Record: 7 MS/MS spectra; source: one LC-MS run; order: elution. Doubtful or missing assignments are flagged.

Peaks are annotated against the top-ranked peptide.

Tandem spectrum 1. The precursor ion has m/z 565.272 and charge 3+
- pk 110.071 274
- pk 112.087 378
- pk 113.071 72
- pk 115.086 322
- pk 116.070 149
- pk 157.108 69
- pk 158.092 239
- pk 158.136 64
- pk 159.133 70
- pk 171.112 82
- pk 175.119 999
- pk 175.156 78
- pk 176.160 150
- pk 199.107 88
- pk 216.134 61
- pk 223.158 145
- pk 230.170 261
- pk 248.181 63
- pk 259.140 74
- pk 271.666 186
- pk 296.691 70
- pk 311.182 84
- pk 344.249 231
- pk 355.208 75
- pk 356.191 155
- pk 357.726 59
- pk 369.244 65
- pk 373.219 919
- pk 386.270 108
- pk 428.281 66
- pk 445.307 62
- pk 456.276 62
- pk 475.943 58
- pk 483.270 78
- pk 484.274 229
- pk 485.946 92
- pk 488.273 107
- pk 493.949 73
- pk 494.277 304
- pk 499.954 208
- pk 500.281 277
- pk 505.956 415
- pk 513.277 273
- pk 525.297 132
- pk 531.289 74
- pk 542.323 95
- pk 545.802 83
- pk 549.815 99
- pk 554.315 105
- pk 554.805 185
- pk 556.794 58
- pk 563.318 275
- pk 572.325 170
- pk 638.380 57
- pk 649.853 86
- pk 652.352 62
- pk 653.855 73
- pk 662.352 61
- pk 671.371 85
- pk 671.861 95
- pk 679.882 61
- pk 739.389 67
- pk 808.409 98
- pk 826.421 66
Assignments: 175.119 is y1 +R | 373.219 is y3 +PT | 386.270 is b1 +[TMT6plex]-R | 157.108 is y1-H2O | 158.092 is y1-NH3 | 259.140 is y2-NH3 | 355.208 is y3-H2O | 356.191 is y3-NH3 | 513.277 is y5-H3PO4 | 456.276 is b2-NH3 | 542.323 is b3-H3PO4 | 271.666 is b3-H3PO4++ | 445.307 is a2 | 112.087 is immonium R-NH3 | 230.170 is cleaved tag
Best hit: [TMT6plex]-RSS[Phospho]LSSRGT[Phospho]PTR, low; or [TMT6plex]-RSS[Phospho]LSS[Phospho]RGTPTR, very low; or [TMT6plex]-RSS[Phospho]LS[Phospho]SRGTPTR, very low; or [TMT6plex]-RS[Phospho]SLSSRGT[Phospho]PTR, very low
The site of the modification is ambiguous.

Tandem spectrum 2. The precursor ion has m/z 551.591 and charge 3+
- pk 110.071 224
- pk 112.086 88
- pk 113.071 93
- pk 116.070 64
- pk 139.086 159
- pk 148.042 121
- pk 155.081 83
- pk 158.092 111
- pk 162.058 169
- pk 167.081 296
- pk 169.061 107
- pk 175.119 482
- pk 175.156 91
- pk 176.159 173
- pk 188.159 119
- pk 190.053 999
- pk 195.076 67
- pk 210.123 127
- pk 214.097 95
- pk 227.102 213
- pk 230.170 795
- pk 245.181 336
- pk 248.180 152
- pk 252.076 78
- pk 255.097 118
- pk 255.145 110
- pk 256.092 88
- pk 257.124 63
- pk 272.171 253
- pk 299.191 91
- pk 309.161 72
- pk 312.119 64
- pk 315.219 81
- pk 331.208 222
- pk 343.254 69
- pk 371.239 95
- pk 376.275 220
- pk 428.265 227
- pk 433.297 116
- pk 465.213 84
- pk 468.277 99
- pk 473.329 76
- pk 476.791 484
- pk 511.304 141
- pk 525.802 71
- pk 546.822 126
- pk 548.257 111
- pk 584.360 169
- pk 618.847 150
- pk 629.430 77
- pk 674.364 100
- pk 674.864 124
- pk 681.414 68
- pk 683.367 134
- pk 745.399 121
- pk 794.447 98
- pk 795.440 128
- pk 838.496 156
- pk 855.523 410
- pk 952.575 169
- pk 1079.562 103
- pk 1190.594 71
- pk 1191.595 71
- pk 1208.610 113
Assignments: 175.119 is y1 +R | 272.171 is y2 +P | 629.430 is y3 +K[TMT6plex] | 315.219 is y3++ | 855.523 is y5 +PE | 428.265 is y5++ | 952.575 is y6 +P | 476.791 is y6++ | 190.053 is b1 +[Acetyl]-M[Oxidation] | 158.092 is y1-NH3 | 255.145 is y2-NH3 | 838.496 is y5-NH3 | 468.277 is y6-NH3++ | 511.304 is y7-H3PO4++ | 546.822 is y8-H3PO4++ | 618.847 is y10-H3PO4++ | 683.367 is y11-H3PO4++ | 255.097 is b2-CH4SO | 312.119 is b3-CH4SO | 162.058 is a1 | 227.102 is internal-PE | 584.360 is internal-PEK[TMT6plex] | 681.414 is internal-PPEK[TMT6plex] | 112.086 is immonium R-NH3 | 230.170 is cleaved tag
Best hit: [Acetyl]-M[Oxidation]EGSAS[Phospho]PPEK[TMT6plex]PR, high
Formula: C63[13C]4H111N17[15N]O26PS | Intensity explained: 56% | Residues whose order the peaks leave open: E2-S6, P8-E9

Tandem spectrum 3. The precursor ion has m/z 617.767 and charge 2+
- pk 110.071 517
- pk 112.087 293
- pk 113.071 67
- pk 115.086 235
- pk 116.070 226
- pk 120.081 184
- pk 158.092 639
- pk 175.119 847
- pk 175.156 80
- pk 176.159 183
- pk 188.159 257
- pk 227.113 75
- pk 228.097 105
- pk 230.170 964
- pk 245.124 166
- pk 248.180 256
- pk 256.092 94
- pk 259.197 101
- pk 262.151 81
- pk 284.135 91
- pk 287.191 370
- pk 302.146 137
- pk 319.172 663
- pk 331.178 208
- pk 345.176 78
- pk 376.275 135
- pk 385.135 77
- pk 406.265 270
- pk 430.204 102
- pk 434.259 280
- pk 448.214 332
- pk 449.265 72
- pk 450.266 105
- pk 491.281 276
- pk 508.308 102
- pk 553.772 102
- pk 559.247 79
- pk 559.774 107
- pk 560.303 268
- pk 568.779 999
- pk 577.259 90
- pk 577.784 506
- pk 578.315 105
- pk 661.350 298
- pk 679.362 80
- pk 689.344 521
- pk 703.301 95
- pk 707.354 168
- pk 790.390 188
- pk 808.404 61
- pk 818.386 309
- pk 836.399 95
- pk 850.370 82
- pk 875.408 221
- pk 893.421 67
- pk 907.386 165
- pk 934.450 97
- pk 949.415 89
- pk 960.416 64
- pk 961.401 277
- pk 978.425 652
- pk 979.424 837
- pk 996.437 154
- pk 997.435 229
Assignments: 175.119 is y1 +R | 262.151 is y2 +S | 319.172 is y3 +G | 448.214 is y4 +E | 577.259 is y5 +E | 287.191 is b1 +[TMT6plex]-G | 434.259 is b2 +F | 491.281 is b3 +G | 158.092 is y1-NH3 | 245.124 is y2-NH3 | 302.146 is y3-NH3 | 430.204 is y4-H2O | 559.247 is y5-H2O | 703.301 is y7-H3PO4 | 850.370 is y8-H3PO4 | 560.303 is b4-H3PO4 | 689.344 is b5-H3PO4 | 818.386 is b6-H3PO4 | 875.408 is b7-H3PO4 | 259.197 is a1 | 406.265 is a2 | 568.779 is precursor-H3PO4++ | 112.087 is immonium R-NH3 | 120.081 is immonium F | 230.170 is cleaved tag
Best hit: [TMT6plex]-GFGS[Phospho]EEGSR, high
Formula: C45[13C]4H77N13[15N]O21P | Intensity explained: 53% | Residues whose order the peaks leave open: none

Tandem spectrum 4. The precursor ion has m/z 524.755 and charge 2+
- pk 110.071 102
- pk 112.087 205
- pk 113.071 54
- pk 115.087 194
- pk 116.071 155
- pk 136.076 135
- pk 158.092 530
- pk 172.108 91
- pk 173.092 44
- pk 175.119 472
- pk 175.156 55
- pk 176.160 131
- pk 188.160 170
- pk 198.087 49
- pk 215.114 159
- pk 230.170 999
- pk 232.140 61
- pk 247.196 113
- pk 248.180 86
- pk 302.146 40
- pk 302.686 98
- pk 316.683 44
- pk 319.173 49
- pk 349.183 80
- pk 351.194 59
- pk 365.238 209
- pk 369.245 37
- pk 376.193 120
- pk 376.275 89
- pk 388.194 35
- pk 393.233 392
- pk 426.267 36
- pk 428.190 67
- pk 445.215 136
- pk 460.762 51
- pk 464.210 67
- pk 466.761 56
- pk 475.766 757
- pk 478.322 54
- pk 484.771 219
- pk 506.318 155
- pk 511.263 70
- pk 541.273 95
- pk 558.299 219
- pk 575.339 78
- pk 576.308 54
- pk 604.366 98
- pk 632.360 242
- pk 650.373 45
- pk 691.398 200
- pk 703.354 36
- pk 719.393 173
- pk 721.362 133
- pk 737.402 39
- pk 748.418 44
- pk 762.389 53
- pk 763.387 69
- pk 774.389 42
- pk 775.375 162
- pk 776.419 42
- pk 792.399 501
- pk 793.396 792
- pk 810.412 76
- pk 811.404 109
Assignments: 175.119 is y1 +R | 232.140 is y2 +G | 319.173 is y3 +S | 376.193 is y4 +G | 393.233 is b1 +[TMT6plex]-Y | 506.318 is b2 +L | 158.092 is y1-NH3 | 215.114 is y2-NH3 | 302.146 is y3-NH3 | 445.215 is y5-H3PO4 | 558.299 is y6-H3PO4 | 575.339 is b3-H3PO4 | 632.360 is b4-H3PO4 | 719.393 is b5-H3PO4 | 776.419 is b6-H3PO4 | 365.238 is a1 | 478.322 is a2 | 475.766 is precursor-H3PO4++ | 112.087 is immonium R-NH3 | 136.076 is immonium Y | 230.170 is cleaved tag
Best hit: [TMT6plex]-YLS[Phospho]GSGR, high
Formula: C39[13C]4H71N11[15N]O16P | Intensity explained: 52% | Residues whose order the peaks leave open: none

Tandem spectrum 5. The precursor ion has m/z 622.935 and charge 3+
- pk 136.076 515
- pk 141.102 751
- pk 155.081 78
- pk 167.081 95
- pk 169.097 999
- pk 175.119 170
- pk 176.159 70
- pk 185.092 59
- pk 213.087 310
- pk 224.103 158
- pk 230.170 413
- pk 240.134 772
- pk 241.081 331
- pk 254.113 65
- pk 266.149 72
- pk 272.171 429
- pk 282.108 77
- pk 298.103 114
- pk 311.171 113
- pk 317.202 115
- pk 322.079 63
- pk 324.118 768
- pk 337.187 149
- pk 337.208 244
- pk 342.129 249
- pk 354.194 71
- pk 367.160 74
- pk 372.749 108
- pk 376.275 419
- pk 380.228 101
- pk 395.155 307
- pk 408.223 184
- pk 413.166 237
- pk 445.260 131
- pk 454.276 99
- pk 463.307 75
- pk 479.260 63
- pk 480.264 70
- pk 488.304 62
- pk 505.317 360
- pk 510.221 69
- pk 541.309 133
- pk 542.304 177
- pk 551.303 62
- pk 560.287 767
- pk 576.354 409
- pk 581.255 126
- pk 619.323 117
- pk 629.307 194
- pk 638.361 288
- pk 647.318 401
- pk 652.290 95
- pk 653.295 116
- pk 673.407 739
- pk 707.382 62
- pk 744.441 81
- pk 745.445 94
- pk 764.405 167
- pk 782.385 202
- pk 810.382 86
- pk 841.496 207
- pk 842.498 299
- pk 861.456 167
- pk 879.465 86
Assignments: 175.119 is y1 +R | 272.171 is y2 +P | 317.202 is b1 +[TMT6plex]-S | 445.260 is b2 +Q | 560.287 is b3 +D | 647.318 is b4 +S | 810.382 is b5 +Y | 454.276 is y4-H3PO4 | 541.309 is y5-H3PO4 | 638.361 is y6-H3PO4 | 629.307 is b4-H2O | 619.323 is a4 | 782.385 is a5 | 322.079 is internal-PGS[Phospho] | 136.076 is immonium Y | 230.170 is cleaved tag
Best hit: [TMT6plex]-SQDSYPGS[Phospho]PSLS[Phospho]PR, medium; or [TMT6plex]-SQDSY[Phospho]PGSPSLS[Phospho]PR, very low
The site of the modification is ambiguous.

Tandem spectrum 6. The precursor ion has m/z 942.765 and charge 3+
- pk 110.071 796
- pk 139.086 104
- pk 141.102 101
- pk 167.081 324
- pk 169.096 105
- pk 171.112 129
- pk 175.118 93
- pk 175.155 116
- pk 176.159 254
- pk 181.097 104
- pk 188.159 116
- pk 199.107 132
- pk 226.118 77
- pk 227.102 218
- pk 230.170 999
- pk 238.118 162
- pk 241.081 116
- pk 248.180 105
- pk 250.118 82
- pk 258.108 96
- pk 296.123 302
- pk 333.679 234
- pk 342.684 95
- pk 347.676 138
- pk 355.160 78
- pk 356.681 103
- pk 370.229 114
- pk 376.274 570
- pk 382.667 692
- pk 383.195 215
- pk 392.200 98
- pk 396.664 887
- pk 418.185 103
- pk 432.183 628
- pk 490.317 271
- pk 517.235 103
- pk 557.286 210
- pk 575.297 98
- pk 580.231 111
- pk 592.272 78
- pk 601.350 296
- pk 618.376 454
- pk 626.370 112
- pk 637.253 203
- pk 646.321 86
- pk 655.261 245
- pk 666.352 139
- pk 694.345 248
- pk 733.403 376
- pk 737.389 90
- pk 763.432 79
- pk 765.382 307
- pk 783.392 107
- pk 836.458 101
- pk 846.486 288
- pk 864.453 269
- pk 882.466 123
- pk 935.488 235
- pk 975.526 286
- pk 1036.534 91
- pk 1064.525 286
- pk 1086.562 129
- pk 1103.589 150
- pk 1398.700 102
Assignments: 376.274 is y1 +K[TMT6plex] | 490.317 is y2 +N | 618.376 is y3 +Q | 733.403 is y4 +D | 846.486 is y5 +L | 975.526 is y6 +E | 1103.589 is y7 +Q | 655.261 is b5 | 396.664 is b6++ +H | 432.183 is b7++ +A | 517.235 is b9++ +VA | 601.350 is y3-NH3 | 1086.562 is y7-NH3 | 1398.700 is y10-H3PO4 | 580.231 is b4-H2O | 557.286 is b5-H3PO4 | 637.253 is b5-H2O | 694.345 is b6-H3PO4 | 347.676 is b6-H3PO4++ | 765.382 is b7-H3PO4 | 383.195 is b7-H3PO4++ | 864.453 is b8-H3PO4 | 935.488 is b9-H3PO4 | 1064.525 is b10-H3PO4 | 141.102 is internal-PA-CO | 169.096 is internal-PA | 171.112 is internal-AV | 199.107 is internal-EP-CO | 227.102 is internal-EP | 258.108 is internal-EQ | 355.160 is internal-PEQ | 110.071 is immonium H | 230.170 is cleaved tag
Best hit: [TMT6plex]-S[Phospho]GGSGHAVAEPAS[Phospho]PEQELDQNK[TMT6plex], fairly high
Formula: C106[13C]8H184N30[15N]2O47P2 | Intensity explained: 68% | Residues whose order the peaks leave open: S1-G5, V8-A9, E10-E15

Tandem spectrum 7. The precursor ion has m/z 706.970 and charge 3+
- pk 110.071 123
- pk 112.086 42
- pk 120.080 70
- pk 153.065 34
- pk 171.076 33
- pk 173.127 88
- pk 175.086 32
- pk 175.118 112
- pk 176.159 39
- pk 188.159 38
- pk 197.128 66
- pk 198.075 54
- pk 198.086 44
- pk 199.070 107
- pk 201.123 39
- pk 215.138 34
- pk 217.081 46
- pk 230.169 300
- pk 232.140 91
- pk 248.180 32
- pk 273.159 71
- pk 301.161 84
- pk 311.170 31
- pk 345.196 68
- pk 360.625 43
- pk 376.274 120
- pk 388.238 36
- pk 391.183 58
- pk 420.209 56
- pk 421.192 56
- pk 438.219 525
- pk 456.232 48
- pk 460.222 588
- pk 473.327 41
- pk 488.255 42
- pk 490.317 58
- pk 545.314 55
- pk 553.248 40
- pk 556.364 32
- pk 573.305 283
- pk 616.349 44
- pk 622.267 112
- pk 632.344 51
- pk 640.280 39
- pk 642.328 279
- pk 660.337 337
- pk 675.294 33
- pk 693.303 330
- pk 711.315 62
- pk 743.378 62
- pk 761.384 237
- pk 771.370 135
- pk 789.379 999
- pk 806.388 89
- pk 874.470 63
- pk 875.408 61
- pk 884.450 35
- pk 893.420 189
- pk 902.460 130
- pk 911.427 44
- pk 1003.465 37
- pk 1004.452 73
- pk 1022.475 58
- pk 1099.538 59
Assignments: 175.118 is y1 +R | 232.140 is y2 +G | 345.196 is b1 +[TMT6plex]-D | 460.222 is b2 +D | 573.305 is b3 +I | 660.337 is b4 +S | 789.379 is b5 +E | 902.460 is b6 +I | 301.161 is y3-H3PO4 | 438.219 is y4-H3PO4 | 553.248 is y5-H3PO4 | 640.280 is y6-H3PO4 | 360.625 is y6-H2O++ | 711.315 is y7-H3PO4 | 642.328 is b4-H2O | 771.370 is b5-H2O | 884.450 is b6-H2O | 1099.538 is b8-H3PO4 | 545.314 is a3 | 632.344 is a4 | 761.384 is a5 | 874.470 is a6 | 173.127 is internal-IS-CO | 199.070 is internal-SE-H2O | 201.123 is internal-IS | 217.081 is internal-SE | 110.071 is immonium H | 112.086 is immonium R-NH3 | 230.169 is cleaved tag
Best hit: [TMT6plex]-DDISEIQS[Phospho]LASDHS[Phospho]GR, medium; or [TMT6plex]-DDISEIQSLAS[Phospho]DHS[Phospho]GR, very low
The site of the modification is ambiguous.

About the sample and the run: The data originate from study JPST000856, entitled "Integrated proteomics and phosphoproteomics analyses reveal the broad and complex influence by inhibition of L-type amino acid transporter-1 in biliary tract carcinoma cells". The material is from Homo sapiens. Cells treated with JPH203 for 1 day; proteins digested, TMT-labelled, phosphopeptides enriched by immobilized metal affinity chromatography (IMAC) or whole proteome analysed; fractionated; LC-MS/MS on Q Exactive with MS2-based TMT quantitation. Sample details: strain: KKU-100; material: biliary tract cancer cells; extract: IMAC phosphopeptide enrichment. Proteins were subjected to digestion with trypsin. The data come from Q Exactive.